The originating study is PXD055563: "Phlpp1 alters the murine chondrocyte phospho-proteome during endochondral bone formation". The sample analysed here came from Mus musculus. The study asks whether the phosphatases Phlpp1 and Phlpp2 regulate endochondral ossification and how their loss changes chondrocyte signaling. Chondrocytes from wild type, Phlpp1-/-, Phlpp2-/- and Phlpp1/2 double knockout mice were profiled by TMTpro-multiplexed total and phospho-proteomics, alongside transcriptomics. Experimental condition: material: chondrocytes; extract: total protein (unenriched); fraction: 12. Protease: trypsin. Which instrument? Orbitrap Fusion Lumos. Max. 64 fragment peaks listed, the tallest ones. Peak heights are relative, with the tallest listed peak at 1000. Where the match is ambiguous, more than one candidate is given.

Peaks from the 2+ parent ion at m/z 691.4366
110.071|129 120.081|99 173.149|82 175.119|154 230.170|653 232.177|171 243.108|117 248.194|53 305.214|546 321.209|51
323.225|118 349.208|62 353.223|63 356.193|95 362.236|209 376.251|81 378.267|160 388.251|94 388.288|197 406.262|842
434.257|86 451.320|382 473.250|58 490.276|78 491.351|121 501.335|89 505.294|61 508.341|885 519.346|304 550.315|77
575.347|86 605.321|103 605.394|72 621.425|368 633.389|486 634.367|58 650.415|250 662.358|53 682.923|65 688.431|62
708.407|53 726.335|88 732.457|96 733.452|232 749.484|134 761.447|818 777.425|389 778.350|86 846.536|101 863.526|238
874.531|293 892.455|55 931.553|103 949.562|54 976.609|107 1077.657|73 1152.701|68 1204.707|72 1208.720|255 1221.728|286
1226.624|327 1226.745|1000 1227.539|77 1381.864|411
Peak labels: 451.320 (y1), 508.341 (y2), 621.425 (y3), 749.484 (y4), 863.526 (y5), 976.609 (y6), 406.262 (b1), 519.346 (b2), 633.389 (b3), 761.447 (b4), 874.531 (b5), 931.553 (b6), 732.457 (y4-17), 501.335 (b2-18), 378.267 (a1), 491.351 (a2), 605.394 (a3), 733.452 (a4), 846.536 (a5), 682.923 (p-17^2), 1381.864 (p), 243.108 (internal NQ), 356.193 (internal INQ), 305.214 (intact tag)
Putative peptide: [TMTpro]-TINQIGK[TMTpro]
Estimated confidence: high, 99%
Modified residues: a TMTpro tag on the N-terminus and a TMTpro tag on K7
Chemical formula: C49[13C]14H110N12[15N]4O17
Monoisotopic mass: 1380.8586 Da
Precursor error: +0.0 ppm
Cleavages seen: 6 of 6